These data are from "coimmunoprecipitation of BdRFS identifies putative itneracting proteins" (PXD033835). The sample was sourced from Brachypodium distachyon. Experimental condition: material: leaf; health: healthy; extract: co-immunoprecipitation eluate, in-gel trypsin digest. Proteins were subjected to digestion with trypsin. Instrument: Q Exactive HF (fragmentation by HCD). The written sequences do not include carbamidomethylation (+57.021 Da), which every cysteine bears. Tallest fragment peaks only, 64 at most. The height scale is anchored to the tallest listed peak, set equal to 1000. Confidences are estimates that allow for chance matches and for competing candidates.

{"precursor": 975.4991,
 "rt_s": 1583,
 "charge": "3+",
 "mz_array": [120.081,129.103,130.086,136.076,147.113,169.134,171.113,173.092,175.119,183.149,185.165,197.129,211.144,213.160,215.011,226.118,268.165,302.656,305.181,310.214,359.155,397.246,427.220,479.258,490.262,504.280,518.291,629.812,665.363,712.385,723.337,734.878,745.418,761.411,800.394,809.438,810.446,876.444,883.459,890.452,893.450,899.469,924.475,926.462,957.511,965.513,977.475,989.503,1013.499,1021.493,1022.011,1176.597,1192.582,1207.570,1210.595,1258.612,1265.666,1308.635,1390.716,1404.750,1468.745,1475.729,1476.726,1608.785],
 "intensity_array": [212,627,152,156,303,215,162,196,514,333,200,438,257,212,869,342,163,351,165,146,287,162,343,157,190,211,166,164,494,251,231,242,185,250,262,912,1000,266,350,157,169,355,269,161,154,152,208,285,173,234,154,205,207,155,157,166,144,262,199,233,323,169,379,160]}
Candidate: VPISM(ox)GNALPLTDMPLGTAM(ox)HNIEITR
Estimated probability: 75%
Other contenders: VPISMGNALPLTDM(ox)PLGTAM(ox)HNIEITR [15%]
Assigned peaks (best match): y1 175.119 | y4 518.291 | y6 745.418 | y11 1258.612 | y11 2+ 629.812 | y13 1468.745 | y13 2+ 734.878 | y14 2+ 800.394 | y18 2+ 1013.499 | b2 197.129 | b3 310.214 | b4 397.246 | b9 899.469 | y8-CH4SO 965.513 | y13-CH4SO 1404.750 | b13-NH3 1308.635 | a2 169.134 | internal PLG 268.165 | internal PLTD 427.220